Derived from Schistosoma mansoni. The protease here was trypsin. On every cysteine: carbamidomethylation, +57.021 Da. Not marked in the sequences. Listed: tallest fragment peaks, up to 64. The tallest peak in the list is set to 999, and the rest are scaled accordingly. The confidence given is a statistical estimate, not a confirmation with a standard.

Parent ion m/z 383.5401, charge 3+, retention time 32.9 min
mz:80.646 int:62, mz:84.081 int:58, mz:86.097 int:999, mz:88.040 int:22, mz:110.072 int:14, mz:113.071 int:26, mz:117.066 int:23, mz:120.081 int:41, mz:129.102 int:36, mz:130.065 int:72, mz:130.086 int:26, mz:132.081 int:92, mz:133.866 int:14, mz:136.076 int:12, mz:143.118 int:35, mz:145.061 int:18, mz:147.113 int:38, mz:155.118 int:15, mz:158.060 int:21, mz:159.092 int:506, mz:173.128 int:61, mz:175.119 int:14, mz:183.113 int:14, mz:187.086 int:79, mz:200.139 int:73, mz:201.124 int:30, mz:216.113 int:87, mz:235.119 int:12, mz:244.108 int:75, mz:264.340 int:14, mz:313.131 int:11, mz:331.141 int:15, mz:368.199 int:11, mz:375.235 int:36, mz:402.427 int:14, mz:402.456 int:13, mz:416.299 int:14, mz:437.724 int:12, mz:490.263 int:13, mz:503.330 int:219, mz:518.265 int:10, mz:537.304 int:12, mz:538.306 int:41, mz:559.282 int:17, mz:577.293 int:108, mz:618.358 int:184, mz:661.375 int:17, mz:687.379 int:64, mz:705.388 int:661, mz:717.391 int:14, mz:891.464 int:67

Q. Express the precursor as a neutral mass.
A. The neutral mass is 1147.598 Da, from (m/z − 1.00728) × 3.

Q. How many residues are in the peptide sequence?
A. It contains 10 residues.

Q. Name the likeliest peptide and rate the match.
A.
* ISGWSDSLRK (very strong)

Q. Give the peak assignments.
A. 84.081 -> imm. K-NH3; 86.097 -> imm. L/I; 88.040 -> imm. D; 117.066 -> int. SG-CO; 129.102 -> y1-H2O; 130.086 -> y1-NH3; 145.061 -> int. SG; 147.113 -> y1; 159.092 -> imm. W; 173.128 -> a2; 183.113 -> b2-H2O; 200.139 -> y3-NH3(2+); 201.124 -> b2; 216.113 -> int. GW-CO; 244.108 -> int. GW; 313.131 -> int. SGW-H2O; 331.141 -> int. SGW; 416.299 -> y3; 437.724 -> y7-NH3(2+); 503.330 -> y4; 518.265 -> y9(2+); 618.358 -> y5; 687.379 -> y6-H2O; 705.388 -> y6; 891.464 -> y7

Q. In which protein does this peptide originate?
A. Ornithine aminotransferase (A7UAX7), residues 25 to 34.

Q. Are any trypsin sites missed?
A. Yes; the enzyme missed 1, after R9.